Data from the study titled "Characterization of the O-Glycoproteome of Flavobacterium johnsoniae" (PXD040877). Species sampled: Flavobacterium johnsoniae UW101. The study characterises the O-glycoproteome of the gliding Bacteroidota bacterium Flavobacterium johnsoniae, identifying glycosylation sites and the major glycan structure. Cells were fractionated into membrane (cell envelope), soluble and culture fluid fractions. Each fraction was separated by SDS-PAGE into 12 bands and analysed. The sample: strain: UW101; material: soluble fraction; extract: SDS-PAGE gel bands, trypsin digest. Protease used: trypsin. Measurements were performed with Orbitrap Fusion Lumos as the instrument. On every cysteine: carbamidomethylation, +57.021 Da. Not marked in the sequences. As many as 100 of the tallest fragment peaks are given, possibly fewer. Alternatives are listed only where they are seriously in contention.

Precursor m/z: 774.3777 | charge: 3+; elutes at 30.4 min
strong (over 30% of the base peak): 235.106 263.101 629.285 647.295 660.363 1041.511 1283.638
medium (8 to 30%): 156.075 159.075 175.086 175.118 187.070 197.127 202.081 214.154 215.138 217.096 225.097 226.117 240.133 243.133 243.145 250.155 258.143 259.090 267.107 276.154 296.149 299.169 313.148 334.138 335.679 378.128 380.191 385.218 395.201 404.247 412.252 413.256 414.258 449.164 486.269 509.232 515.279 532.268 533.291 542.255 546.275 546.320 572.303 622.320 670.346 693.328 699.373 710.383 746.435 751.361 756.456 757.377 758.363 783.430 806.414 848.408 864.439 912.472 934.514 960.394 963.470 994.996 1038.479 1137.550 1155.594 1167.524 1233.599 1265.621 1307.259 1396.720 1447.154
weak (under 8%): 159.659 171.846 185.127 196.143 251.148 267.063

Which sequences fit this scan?
ADFDFSNKIEIEELHEKEK
Reliability: 99%

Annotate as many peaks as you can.
276.15 y2
404.25 y3
533.29 y4
670.35 y5
335.68 y5^2
783.43 y6
912.47 y7
1041.51 y8
1283.64 y10
1396.72 y11
187.07 b2
334.14 b3
449.16 b4
1038.48 b9
1167.52 b10
258.14 y2-H2O
515.28 y4-H2O
1265.62 y10-H2O
159.08 a2
378.13 DFD internal
380.19 ELH internal
395.20 HEK internal
509.23 EELH internal